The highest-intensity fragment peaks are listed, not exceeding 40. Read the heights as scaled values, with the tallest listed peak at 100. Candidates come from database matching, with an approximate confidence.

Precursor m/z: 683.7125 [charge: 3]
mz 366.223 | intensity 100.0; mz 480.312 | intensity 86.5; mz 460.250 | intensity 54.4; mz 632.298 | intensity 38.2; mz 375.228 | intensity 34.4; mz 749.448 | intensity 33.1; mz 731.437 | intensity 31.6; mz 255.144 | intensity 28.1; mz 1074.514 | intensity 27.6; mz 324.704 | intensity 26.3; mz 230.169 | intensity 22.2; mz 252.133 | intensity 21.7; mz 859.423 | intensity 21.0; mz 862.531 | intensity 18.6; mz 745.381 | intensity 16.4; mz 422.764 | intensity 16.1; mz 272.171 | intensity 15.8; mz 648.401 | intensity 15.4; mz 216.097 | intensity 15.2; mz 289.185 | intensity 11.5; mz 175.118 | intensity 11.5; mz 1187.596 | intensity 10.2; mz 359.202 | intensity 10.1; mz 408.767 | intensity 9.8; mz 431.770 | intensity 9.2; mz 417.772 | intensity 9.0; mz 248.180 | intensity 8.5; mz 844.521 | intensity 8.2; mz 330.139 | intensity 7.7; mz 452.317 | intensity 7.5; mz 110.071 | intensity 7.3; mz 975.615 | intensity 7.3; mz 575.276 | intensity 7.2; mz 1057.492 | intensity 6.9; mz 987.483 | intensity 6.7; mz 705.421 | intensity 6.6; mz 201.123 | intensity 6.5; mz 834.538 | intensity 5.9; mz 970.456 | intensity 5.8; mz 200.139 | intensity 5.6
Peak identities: y1 at 175.118 | y2 at 272.171 | y3 at 359.202 | y4 at 460.250 | y5 at 575.276 | y6 at 632.298 | y7 at 745.381 | y8 at 859.423 | y9 at 987.483 | y10 at 1074.514 | y11 at 1187.596 | b2 at 480.312 | b3(2+) at 289.185 | b4 at 648.401 | b4(2+) at 324.704 | b5 at 749.448 | b5(2+) at 375.228 | b6 at 862.531 | b6(2+) at 431.770 | b7 at 975.615 | y2-17 at 255.144 | y9-17 at 970.456 | y10-17 at 1057.492 | b5-18 at 731.437 | b5-18(2+) at 366.223 | b6-18 at 844.521 | b6-18(2+) at 422.764 | a2 at 452.317 | a6 at 834.538 | internal IS at 201.123 | internal SQ at 216.097 | internal SQN at 330.139 | H immonium at 110.071 | tag ion at 230.169
Match: [+229.1629]-HLPATIISQNLGDTSPR - firm
PTMs: a TMT 6/10/11-plex tag on the N-terminus | Molecular formula: C86[13C]4H150N25[15N]O28 | Error: -3.0 ppm | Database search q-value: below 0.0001 | Protein match: Caspase recruitment domain-containing protein 11 (Card11, Q8CIS0) | Precursor neutral mass: 2048.116 Da

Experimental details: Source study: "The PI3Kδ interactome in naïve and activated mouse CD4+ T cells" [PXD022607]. Species of origin: Mus musculus. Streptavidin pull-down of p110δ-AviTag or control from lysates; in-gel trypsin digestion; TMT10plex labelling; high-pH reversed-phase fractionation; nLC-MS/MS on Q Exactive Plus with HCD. Experimental condition: material: CD4+ T cell blasts; extract: streptavidin affinity purification; mixed: p110δ-AviTag vs control pull-down, unstimulated vs TCR-stimulated. Digest: trypsin. Fragmentation by HCD; spectra measured on Q Exactive Plus.